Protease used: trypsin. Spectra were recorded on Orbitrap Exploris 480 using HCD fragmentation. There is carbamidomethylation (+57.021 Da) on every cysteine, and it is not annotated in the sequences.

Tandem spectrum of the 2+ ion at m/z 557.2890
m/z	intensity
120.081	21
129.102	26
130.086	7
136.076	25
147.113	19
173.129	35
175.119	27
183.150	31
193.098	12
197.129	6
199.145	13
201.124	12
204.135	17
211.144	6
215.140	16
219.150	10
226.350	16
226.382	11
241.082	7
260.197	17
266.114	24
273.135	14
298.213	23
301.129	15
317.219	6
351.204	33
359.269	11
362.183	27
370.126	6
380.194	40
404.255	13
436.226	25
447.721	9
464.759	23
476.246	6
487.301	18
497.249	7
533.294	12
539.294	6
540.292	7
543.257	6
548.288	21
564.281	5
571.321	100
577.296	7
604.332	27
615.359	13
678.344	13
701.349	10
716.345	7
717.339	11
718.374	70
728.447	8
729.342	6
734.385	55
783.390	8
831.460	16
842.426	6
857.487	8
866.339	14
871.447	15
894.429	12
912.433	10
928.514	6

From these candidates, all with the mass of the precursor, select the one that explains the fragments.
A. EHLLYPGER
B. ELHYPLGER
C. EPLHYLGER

Best fit: B
Looking at matched b and y ions, we get 3 for A, 7 for B and 1 for C.

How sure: 98%
Labelled peaks: 571.321 (y5) | 734.385 (y6) | 380.194 (b3) | 362.183 (b3-H2O) | 175.119 (y1) | 436.226 (y7^2) | 136.076 (immonium Y) | 548.288 (precursor-H2O^2) | 215.140 (a2) | 871.447 (y7) | 543.257 (b4)